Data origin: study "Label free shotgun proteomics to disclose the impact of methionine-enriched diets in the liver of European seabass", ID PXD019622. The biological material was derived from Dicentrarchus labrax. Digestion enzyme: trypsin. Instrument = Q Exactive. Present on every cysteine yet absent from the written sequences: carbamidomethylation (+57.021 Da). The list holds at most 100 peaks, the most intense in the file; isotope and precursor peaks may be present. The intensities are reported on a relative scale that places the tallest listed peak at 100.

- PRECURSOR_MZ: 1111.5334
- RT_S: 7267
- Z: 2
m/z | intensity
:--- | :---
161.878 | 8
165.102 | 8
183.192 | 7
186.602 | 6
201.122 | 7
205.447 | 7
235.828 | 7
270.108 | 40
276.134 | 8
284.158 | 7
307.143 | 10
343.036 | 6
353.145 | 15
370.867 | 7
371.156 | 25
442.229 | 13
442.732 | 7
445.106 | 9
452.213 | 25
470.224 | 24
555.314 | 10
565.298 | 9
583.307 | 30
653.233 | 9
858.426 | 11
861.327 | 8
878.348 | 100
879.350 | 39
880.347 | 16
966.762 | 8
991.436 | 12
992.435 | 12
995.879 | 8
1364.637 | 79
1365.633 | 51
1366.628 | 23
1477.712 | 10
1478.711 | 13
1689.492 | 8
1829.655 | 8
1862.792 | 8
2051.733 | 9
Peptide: FQPGDTVIPLYIPQCGECK
Estimated confidence: 90%
Monoisotopic mass: 2221.0548 Da
Precursor error: -1.1 ppm
Explained intensity: 72%
Measured neutral mass: 2221.052 Da
Stretches of unproven order: F1-Q2, P3-V7, P9-Y11, P13-Q14, C15-E17, C18-K19
Peak identities: 201.122: internal-TV, 270.108: internal-PGD, 276.134: b_2, 307.143: y_2, 371.156: internal-PGDT, 470.224: internal-PGDTV, 583.307: internal-PGDTVI, 653.233: y_5, 858.426: b_8, 861.327: y_7-NH3, 878.348: y_7, 879.350: y_7 M+1, 880.347: y_7 M+2, 991.436: y_8, 992.435: y_8 M+1, 1364.637: y_11, 1365.633: y_11 M+1, 1366.628: y_11 M+2, 1477.712: y_12, 1478.711: y_12 M+1